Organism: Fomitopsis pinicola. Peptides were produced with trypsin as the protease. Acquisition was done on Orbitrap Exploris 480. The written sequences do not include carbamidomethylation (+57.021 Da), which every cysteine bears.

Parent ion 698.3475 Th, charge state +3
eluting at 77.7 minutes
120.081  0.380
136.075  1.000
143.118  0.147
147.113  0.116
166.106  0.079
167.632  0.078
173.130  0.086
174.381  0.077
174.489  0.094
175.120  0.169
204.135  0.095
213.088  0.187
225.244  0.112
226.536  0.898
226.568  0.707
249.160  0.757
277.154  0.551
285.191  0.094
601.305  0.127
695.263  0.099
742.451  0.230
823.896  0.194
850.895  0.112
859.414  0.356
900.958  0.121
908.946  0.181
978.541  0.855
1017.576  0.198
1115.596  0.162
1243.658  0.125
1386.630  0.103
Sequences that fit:
  YLVANECQHPDLFFALR	90%
Precursor mass error: +0.3 ppm | Explained intensity: 59% | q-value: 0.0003
Interpreted peaks:
F immonium 120.081
Y immonium 136.075
y1 175.120
PD internal 213.088
a2 249.160
b2 277.154
y13²⁺ 823.896
y14-NH3²⁺ 850.895
y14²⁺ 859.414
y15²⁺ 908.946
y8 978.541
y9 1115.596
y10 1243.658